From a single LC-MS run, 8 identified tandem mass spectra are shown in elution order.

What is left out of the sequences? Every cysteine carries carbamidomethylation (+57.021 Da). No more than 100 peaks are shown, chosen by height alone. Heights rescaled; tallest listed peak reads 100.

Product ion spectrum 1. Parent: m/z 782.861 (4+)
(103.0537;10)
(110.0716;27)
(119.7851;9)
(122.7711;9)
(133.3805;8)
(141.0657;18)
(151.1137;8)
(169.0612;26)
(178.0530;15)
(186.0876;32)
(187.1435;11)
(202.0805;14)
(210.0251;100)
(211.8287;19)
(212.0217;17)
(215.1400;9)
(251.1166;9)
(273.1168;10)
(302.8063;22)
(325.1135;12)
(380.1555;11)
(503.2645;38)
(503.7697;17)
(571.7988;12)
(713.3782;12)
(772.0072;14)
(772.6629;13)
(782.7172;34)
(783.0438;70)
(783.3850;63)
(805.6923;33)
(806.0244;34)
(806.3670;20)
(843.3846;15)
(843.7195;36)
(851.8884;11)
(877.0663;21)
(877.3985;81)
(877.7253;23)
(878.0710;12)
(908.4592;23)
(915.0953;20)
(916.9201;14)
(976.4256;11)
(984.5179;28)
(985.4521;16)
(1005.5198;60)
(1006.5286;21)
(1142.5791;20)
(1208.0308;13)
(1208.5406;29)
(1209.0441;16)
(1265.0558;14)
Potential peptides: {"ANSNLTLTDTEHENTETDHPSGLQNHPR": "90%"}
Ions assigned: 110.0716 = imm. H, 169.0612 = b2-NH3, 186.0876 = b2, 187.1435 = int LT-CO, 202.0805 = int NS, 215.1400 = int LT, 273.1168 = b3, 503.2645 = y9++, 503.7697 = y9++ isotope, 571.7988 = y10++, 772.0072 = y20+++, 805.6923 = y21+++, 806.0244 = y21+++ isotope, 843.3846 = y22+++, 843.7195 = y22+++ isotope, 851.8884 = y15++, 877.0663 = y23+++, 908.4592 = y8, 976.4256 = y17-NH3++, 985.4521 = b27+++, 1005.5198 = y9, 1006.5286 = y9 isotope, 1142.5791 = y10, 1208.0308 = y21++, 1208.5406 = y21++ isotope, 1209.0441 = y21++ 2nd isotope

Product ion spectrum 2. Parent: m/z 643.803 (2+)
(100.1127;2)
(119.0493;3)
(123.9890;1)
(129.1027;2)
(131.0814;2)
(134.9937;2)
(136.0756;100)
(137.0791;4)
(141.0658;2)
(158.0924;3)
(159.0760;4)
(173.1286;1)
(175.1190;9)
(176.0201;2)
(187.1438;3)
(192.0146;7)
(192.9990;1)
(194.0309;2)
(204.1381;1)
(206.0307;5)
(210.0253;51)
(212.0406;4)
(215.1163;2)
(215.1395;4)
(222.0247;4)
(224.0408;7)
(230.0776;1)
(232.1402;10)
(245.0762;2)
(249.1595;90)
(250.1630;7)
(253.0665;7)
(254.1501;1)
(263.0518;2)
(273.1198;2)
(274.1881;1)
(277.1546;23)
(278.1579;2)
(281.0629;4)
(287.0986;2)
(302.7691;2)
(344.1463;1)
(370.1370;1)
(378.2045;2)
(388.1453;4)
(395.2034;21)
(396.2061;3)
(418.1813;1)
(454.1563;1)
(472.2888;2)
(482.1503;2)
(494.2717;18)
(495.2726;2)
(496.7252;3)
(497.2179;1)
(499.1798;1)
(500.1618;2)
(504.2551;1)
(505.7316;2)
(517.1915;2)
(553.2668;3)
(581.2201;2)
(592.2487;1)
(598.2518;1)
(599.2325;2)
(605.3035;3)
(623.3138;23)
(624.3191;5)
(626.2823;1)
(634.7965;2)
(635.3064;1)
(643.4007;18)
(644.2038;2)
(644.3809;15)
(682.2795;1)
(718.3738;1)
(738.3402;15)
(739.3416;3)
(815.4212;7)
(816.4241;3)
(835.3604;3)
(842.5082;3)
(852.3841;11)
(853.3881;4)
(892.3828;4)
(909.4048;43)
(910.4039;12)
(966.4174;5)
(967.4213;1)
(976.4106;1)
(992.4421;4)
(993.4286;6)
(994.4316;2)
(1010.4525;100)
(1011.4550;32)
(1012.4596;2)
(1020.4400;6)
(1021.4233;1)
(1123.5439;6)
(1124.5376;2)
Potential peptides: {"YLTGNDEVYGR": "99%"}
Ions assigned: 131.0814 = int TG-CO, 136.0756 = imm. Y, 137.0791 = imm. Y isotope, 141.0658 = int TG-H2O, 158.0924 = y1-NH3, 159.0760 = int TG, 175.1190 = y1, 187.1438 = int LT-CO, 215.1163 = y2-NH3, 215.1395 = int LT, 230.0776 = int ND, 232.1402 = y2, 245.0762 = int DE, 249.1595 = a2, 250.1630 = a2 isotope, 273.1198 = int TGN, 277.1546 = b2, 278.1579 = b2 isotope, 287.0986 = int GND, 344.1463 = int DEV, 378.2045 = b3, 388.1453 = int TGND, 395.2034 = y3, 396.2061 = y3 isotope, 418.1813 = y7-NH3++, 494.2717 = y4, 495.2726 = y4 isotope, 496.7252 = y9-H2O++, 497.2179 = y9-NH3++, 505.7316 = y9++, 553.2668 = y10-H2O++, 605.3035 = y5-H2O, 623.3138 = y5, 624.3191 = y5 isotope, 634.7965 = parent-H2O++, 738.3402 = y6, 739.3416 = y6 isotope, 835.3604 = y7-NH3, 852.3841 = y7, 853.3881 = y7 isotope, 892.3828 = y8-NH3, 909.4048 = y8, 910.4039 = y8 isotope, 992.4421 = y9-H2O, 993.4286 = y9-NH3, 994.4316 = y9-NH3 isotope, 1010.4525 = y9, 1011.4550 = y9 isotope, 1012.4596 = y9 2nd isotope, 1123.5439 = y10, 1124.5376 = y10 isotope

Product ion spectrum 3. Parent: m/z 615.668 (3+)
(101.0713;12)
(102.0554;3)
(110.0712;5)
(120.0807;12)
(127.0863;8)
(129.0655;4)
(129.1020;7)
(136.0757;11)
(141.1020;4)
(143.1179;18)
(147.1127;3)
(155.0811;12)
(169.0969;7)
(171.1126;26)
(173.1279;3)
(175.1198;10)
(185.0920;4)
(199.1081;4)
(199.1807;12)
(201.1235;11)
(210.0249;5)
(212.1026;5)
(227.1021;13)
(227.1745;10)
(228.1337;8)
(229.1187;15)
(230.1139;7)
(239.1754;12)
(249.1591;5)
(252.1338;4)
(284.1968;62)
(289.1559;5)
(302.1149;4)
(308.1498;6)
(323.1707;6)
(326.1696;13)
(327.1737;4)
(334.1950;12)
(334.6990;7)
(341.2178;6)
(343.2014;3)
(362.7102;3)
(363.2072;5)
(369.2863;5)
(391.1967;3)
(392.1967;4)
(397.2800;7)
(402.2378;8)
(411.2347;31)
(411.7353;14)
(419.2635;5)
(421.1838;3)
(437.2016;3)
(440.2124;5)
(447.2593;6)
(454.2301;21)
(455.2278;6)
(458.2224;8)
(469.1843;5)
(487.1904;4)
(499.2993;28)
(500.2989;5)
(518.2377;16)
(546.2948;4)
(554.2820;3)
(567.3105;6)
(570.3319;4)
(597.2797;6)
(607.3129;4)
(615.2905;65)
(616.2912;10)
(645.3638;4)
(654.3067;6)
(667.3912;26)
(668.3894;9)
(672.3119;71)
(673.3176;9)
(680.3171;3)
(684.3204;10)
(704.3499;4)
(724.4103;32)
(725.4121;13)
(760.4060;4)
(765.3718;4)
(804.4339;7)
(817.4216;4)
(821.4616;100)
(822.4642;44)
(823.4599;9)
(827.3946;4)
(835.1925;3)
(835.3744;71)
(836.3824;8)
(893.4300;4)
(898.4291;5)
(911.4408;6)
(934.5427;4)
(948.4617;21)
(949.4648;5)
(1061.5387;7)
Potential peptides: {"VETQPEVQLPGPAPNIR": "99%"}
Ions assigned: 101.0713 = imm. Q, 102.0554 = imm. E, 175.1198 = y1, 201.1235 = a2, 229.1187 = b2, 252.1338 = int PGP, 323.1707 = int PGPA, 326.1696 = int PEV, 327.1737 = int PEV isotope, 334.1950 = y6++, 334.6990 = y6++ isotope, 341.2178 = int VQL, 362.7102 = y7++, 402.2378 = y3, 411.2347 = y8++, 411.7353 = y8++ isotope, 440.2124 = b4-H2O, 454.2301 = int QPEV, 458.2224 = b4, 499.2993 = y4, 500.2989 = y4 isotope, 567.3105 = int PEVQL, 570.3319 = y5, 667.3912 = y6, 668.3894 = y6 isotope, 684.3204 = b6, 724.4103 = y7, 725.4121 = y7 isotope, 765.3718 = b7-H2O, 804.4339 = y8-NH3, 821.4616 = y8, 822.4642 = y8 isotope, 893.4300 = b8-H2O, 911.4408 = b8, 934.5427 = y9
Another precursor seems to contribute: GILLYGPPGCGK (2+, m/z 616.33): 147.1127 = y1, 171.1126 = b2, 284.1968 = b3, 397.2800 = b4, 421.1838 = y4, 518.2377 = y5, 615.2905 = y6, 672.3119 = y7, 835.3744 = y8, 948.4617 = y9, 1061.5387 = y10

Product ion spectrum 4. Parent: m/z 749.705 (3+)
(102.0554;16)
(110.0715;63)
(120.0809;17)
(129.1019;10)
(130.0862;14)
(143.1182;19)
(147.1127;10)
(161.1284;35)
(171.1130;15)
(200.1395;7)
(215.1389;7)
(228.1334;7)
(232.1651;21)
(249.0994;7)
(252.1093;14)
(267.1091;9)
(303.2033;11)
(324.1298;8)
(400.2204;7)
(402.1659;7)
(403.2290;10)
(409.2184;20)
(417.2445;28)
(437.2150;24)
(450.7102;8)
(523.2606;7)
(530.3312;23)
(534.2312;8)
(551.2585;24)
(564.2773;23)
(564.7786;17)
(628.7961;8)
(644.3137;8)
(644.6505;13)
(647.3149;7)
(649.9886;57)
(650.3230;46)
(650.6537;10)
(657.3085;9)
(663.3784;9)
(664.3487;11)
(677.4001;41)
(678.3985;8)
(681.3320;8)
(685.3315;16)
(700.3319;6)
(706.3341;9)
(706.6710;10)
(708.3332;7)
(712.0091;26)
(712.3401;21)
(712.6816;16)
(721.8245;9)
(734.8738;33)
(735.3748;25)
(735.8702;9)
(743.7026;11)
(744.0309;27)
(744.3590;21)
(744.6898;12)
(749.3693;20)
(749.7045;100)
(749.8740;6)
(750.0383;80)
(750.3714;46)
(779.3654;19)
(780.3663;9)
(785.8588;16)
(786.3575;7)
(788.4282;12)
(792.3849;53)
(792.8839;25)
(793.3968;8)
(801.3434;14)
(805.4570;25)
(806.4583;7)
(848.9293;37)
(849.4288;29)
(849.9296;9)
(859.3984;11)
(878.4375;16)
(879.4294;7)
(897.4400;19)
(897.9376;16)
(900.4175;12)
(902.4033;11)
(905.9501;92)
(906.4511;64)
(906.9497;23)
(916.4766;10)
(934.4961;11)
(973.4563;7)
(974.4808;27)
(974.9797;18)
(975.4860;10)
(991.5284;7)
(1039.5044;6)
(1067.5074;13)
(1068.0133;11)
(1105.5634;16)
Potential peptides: {"LGEHNIYEIEGAEQFIDAAK": "90%"}
Ions assigned: 102.0554 = imm. E, 110.0715 = imm. H, 120.0809 = imm. F, 129.1019 = y1-H2O, 130.0862 = y1-NH3, 143.1182 = a2, 147.1127 = y1, 171.1130 = b2, 200.1395 = y2-H2O, 324.1298 = int GEH, 409.2184 = a4, 437.2150 = b4, 523.2606 = a5, 534.2312 = b5-NH3, 551.2585 = b5, 647.3149 = b6-NH3, 649.9886 = y17+++, 650.3230 = y17+++ isotope, 650.6537 = y17+++ 2nd isotope, 664.3487 = b6, 712.0091 = y19+++, 712.3401 = y19+++ isotope, 743.7026 = parent-H2O+++, 744.0309 = parent-NH3+++, 744.3590 = parent-NH3+++ isotope, 744.6898 = parent-NH3+++ 2nd isotope, 749.7045 = parent+++, 750.0383 = parent+++ isotope, 750.3714 = parent+++ 2nd isotope, 792.3849 = b14++, 792.8839 = b14++ isotope, 848.9293 = y15++, 849.4288 = y15++ isotope, 849.9296 = y15++ 2nd isotope, 897.4400 = y16-NH3++, 897.9376 = y16-NH3++ isotope, 905.9501 = y16++, 906.4511 = y16++ isotope, 906.9497 = y16++ 2nd isotope, 974.4808 = y17++, 974.9797 = y17++ isotope, 975.4860 = y17++ 2nd isotope, 1067.5074 = y19++, 1068.0133 = y19++ isotope

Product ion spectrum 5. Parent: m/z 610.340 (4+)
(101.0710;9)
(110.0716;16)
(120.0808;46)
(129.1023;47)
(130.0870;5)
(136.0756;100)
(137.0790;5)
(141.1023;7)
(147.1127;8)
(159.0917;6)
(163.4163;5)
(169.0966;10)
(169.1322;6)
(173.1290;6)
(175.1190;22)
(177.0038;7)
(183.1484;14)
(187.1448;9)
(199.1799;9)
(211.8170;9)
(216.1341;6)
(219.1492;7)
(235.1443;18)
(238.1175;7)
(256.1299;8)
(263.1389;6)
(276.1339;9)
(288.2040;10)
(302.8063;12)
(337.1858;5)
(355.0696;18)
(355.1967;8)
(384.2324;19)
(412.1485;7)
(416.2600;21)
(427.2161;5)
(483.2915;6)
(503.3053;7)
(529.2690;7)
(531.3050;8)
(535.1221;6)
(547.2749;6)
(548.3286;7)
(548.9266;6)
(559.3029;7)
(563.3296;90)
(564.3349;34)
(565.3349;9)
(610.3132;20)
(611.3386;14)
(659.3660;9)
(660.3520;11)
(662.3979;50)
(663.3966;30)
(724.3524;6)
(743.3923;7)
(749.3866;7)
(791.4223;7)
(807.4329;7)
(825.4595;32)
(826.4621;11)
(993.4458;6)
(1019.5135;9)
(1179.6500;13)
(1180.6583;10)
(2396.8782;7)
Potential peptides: {"SKETTITAEGLKPASVYVFQIR": "90%"}
Ions assigned: 101.0710 = imm. Q, 120.0808 = imm. F, 136.0756 = imm. Y, 137.0790 = imm. Y isotope, 141.1023 = int PA-CO, 169.0966 = int PA, 175.1190 = y1, 216.1341 = b2, 235.1443 = int VY-CO, 238.1175 = int PAS-H2O, 256.1299 = int PAS, 263.1389 = int VY, 276.1339 = int FQ, 288.2040 = y2, 355.1967 = int PASV, 416.2600 = y3, 547.2749 = b5, 563.3296 = y4, 564.3349 = y4 isotope, 565.3349 = y4 2nd isotope, 660.3520 = b6, 662.3979 = y5, 663.3966 = y5 isotope, 743.3923 = b7-H2O, 749.3866 = b15-NH3++, 807.4329 = b16++, 825.4595 = y6, 826.4621 = y6 isotope, 1179.6500 = y10, 1180.6583 = y10 isotope

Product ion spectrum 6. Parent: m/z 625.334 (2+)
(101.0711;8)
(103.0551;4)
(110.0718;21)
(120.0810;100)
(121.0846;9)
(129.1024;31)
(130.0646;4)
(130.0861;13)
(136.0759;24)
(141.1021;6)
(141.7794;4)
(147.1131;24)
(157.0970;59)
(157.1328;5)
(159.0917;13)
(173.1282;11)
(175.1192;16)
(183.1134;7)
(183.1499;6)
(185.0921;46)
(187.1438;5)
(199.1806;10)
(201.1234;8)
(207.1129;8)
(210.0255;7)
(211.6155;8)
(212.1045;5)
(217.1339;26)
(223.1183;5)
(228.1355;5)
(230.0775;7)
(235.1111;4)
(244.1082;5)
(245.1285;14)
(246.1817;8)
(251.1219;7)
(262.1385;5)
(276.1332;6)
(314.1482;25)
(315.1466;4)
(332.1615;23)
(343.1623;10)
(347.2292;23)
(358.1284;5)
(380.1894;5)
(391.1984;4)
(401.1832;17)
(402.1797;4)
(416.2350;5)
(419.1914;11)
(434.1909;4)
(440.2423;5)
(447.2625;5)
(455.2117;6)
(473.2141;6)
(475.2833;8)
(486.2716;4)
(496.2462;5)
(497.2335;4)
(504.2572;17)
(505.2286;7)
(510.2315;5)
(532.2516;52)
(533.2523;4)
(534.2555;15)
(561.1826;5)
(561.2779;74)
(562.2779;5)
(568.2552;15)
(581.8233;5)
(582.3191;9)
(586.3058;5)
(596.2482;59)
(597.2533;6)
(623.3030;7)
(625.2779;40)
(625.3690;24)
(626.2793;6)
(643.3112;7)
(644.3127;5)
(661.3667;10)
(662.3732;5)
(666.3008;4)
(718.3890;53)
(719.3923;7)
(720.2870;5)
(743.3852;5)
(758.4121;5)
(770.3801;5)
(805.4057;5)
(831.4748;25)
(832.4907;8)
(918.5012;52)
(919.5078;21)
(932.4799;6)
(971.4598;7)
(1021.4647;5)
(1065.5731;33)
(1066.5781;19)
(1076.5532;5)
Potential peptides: {"SPFSLGWQTVK": "99%"}
Ions assigned: 101.0711 = imm. Q, 120.0810 = imm. F, 121.0846 = imm. F isotope, 129.1024 = y1-H2O, 130.0861 = y1-NH3, 147.1131 = y1, 157.0970 = a2, 159.0917 = imm. W, 173.1282 = int SL-CO, 183.1134 = int SL-H2O, 185.0921 = b2, 201.1234 = int SL, 217.1339 = int PF-CO, 244.1082 = int GW, 245.1285 = int PF, 246.1817 = y2, 314.1482 = b3-H2O, 315.1466 = int WQ, 332.1615 = b3, 347.2292 = y3, 391.1984 = a4, 401.1832 = b4-H2O, 416.2350 = y7++, 419.1914 = b4, 473.2141 = int GWQT, 475.2833 = y4, 581.8233 = y10++, 661.3667 = y5, 662.3732 = y5 isotope, 718.3890 = y6, 719.3923 = y6 isotope, 831.4748 = y7, 918.5012 = y8, 919.5078 = y8 isotope, 1065.5731 = y9, 1066.5781 = y9 isotope

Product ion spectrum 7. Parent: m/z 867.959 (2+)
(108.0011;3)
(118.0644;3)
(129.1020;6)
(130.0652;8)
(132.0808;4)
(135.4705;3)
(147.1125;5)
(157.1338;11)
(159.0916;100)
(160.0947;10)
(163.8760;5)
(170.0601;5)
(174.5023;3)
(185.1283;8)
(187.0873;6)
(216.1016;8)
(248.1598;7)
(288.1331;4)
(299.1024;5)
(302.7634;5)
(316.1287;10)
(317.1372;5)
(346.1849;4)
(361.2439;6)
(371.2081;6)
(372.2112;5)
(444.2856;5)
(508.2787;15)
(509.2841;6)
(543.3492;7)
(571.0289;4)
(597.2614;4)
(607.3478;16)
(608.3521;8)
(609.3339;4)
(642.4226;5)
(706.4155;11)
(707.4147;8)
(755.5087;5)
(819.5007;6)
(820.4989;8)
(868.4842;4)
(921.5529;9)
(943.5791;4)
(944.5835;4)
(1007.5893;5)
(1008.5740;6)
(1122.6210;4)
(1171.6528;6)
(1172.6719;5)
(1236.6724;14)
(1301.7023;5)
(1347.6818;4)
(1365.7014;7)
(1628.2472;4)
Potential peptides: {"ALWENNSTIVVM[Oxidation]LTK": "99%"}
Ions assigned: 129.1020 = y1-H2O, 147.1125 = y1, 157.1338 = a2, 159.0916 = imm. W, 160.0947 = imm. W isotope, 185.1283 = b2, 248.1598 = y2, 288.1331 = int WE-CO, 316.1287 = int WE, 361.2439 = y3, 371.2081 = b3, 508.2787 = y4, 509.2841 = y4 isotope, 543.3492 = y5-CH4SO, 597.2614 = b5-NH3, 607.3478 = y5, 608.3521 = y5 isotope, 609.3339 = y11-H2O++, 706.4155 = y6, 707.4147 = y6 isotope, 819.5007 = y7, 943.5791 = y9-CH4SO, 944.5835 = y9-CH4SO isotope, 1347.6818 = y12-NH3

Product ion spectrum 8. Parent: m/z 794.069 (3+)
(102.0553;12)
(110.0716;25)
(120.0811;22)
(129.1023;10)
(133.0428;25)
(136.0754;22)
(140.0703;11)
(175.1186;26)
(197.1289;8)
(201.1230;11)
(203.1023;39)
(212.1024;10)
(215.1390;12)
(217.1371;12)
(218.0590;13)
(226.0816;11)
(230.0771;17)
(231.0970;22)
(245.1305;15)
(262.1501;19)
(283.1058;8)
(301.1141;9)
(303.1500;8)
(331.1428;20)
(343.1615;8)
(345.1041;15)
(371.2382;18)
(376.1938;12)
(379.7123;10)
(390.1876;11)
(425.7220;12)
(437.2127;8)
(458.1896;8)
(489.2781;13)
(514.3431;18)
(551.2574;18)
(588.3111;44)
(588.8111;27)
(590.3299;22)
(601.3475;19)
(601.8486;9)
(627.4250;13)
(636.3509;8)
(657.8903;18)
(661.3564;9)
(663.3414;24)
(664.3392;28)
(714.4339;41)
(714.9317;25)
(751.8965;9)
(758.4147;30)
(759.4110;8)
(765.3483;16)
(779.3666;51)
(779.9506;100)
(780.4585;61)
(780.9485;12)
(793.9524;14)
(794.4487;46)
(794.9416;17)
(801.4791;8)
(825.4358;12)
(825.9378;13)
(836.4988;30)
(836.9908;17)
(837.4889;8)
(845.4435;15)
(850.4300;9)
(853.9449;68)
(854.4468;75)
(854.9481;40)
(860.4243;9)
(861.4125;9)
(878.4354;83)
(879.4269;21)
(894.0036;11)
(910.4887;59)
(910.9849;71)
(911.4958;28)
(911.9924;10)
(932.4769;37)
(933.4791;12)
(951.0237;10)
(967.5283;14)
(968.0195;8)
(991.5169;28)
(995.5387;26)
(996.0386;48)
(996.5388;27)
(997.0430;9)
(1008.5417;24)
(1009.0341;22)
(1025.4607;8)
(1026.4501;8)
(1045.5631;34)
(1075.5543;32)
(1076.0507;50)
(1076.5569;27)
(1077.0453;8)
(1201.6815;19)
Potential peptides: {"TECGLLGFVLDLRQDYEPVR": "99%"}
Ions assigned: 102.0553 = imm. E, 120.0811 = imm. F, 133.0428 = imm. C(cam), 136.0754 = imm. Y, 175.1186 = y1, 203.1023 = a2, 231.0970 = b2, 331.1428 = int CGL, 371.2382 = y3, 588.3111 = y9++, 588.8111 = y9++ isotope, 663.3414 = y5, 751.8965 = y12++, 825.4358 = y13++, 825.9378 = y13++ isotope, 850.4300 = b15-H2O++, 853.9449 = y14++, 854.4468 = y14++ isotope, 854.9481 = y14++ 2nd isotope, 910.4887 = y15++, 910.9849 = y15++ isotope, 995.5387 = y17++, 996.0386 = y17++ isotope, 996.5388 = y17++ 2nd isotope, 997.0430 = y17++ 3rd isotope, 1075.5543 = y18++, 1076.0507 = y18++ isotope, 1076.5569 = y18++ 2nd isotope

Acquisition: Species listed for the study: Mus musculus and Rattus norvegicus. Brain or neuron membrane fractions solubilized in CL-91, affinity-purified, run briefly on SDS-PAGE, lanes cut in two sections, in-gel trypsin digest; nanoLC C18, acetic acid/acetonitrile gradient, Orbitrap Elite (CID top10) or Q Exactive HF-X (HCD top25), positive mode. The proteins had been digested by trypsin.